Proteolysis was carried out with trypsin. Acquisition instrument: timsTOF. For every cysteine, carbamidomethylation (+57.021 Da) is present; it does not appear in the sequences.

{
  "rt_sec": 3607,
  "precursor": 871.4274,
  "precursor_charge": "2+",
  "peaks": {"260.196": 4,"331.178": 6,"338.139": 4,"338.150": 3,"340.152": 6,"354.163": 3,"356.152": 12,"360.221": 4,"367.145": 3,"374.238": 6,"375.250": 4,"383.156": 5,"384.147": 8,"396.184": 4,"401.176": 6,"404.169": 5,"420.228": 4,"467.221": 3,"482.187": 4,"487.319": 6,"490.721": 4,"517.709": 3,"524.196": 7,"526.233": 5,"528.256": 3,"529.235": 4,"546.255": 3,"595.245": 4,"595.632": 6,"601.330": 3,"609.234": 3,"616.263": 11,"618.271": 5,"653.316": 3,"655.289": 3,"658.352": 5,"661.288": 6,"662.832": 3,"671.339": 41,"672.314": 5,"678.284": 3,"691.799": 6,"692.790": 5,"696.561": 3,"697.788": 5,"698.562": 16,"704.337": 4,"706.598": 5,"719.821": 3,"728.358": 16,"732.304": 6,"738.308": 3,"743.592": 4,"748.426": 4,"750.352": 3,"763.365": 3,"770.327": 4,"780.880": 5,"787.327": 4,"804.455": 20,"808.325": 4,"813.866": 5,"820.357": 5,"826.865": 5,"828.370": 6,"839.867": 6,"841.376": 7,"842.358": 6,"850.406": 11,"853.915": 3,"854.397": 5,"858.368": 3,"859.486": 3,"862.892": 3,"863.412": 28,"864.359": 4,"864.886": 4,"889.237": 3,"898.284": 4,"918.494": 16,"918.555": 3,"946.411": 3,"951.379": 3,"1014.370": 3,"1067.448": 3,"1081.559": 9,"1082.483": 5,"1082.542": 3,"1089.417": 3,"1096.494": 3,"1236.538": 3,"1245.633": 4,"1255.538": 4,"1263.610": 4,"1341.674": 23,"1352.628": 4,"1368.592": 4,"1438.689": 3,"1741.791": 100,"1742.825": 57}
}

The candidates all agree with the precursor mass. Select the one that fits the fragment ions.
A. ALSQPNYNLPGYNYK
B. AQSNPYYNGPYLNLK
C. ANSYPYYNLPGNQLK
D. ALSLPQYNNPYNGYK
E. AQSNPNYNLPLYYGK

Answer B: AQSNPYYNGPYLNLK.

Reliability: 0.99
Matched peaks:
- y2, 260.196
- y3, 374.238
- b4-NH3, 384.147
- b4, 401.176
- y4, 487.319
- internal PYYNG, 595.245
- internal PYLNL, 601.330
- b6, 661.288
- y11-NH3++, 662.832
- y11++, 671.339
- y12++, 728.358
- y13-NH3++, 763.365
- y7, 804.455
- y8, 918.494
- y9, 1081.559
- b11, 1255.538
- y11, 1341.674
- b12, 1368.592
- y12-NH3, 1438.689